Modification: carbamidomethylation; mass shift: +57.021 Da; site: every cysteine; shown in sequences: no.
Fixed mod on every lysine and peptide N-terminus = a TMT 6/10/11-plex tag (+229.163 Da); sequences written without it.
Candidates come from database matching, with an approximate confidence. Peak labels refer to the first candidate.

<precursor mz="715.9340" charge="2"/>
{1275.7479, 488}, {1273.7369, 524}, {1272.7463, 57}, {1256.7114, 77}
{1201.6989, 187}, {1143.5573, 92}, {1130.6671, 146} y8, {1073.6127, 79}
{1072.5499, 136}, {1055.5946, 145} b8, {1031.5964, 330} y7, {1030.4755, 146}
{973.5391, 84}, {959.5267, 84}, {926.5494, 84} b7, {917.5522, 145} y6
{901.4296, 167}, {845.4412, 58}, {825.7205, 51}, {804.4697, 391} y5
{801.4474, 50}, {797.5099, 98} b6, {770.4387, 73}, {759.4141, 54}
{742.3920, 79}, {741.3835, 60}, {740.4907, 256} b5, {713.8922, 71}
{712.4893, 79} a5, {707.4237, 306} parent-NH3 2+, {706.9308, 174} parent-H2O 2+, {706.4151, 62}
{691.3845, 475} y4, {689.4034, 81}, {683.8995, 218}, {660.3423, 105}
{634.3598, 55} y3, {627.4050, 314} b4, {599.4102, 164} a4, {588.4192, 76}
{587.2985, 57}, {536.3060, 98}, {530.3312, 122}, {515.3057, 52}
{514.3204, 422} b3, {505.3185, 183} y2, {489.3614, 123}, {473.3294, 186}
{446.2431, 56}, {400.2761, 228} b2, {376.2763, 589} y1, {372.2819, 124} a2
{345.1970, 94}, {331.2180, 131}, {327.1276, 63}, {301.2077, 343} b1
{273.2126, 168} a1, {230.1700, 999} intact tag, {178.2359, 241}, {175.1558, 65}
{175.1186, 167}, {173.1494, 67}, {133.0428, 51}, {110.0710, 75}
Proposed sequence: AVNLLGEEK
Probability: 99%
Modifications: only the fixed ones
Formula: C58[13C]8H113N13[15N]2O19
Share of listed intensity explained: 56%
Source protein: Receptor expression-enhancing protein (REEP5, A0ABI7Z4J3)
Position in protein: 210-218

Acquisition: Sample from Felis catus. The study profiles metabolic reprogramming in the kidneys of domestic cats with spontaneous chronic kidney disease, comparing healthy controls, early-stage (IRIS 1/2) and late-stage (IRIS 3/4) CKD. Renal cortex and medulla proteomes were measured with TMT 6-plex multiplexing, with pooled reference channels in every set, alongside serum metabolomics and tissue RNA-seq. Experimental condition: material: kidney cortex. Digestion of the proteins employed trypsin. Spectra from Orbitrap Fusion Lumos.